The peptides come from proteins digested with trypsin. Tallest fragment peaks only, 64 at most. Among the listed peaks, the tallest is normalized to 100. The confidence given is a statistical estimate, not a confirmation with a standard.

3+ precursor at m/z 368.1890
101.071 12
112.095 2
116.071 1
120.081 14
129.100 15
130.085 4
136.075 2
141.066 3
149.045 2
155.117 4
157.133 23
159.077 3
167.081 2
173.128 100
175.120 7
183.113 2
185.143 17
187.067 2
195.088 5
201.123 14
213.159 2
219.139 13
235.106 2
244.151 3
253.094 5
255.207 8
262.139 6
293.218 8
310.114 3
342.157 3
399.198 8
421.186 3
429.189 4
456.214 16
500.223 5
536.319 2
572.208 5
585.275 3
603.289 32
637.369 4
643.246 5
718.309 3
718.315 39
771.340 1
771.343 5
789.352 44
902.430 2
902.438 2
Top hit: TVLADFGHDK
Probability correct: 99%
Calculated mass: 1101.5455 Da; Backbone bonds with an ion: 6 of 9; Residues the ladder does not order: T1-V2, F6-G7, D9-K10
Interpreted peaks:
262.139,y2
399.198,y3
603.289,y5
718.315,y6
789.352,y7
902.438,y8
201.123,b2
130.085,y1-NH3
585.275,y5-H2O
771.343,y7-H2O
183.113,b2-H2O
173.128,a2
195.088,int. GH
213.159,int. VL
253.094,int. HD
310.114,int. GHD
342.157,int. FGH
120.081,F immonium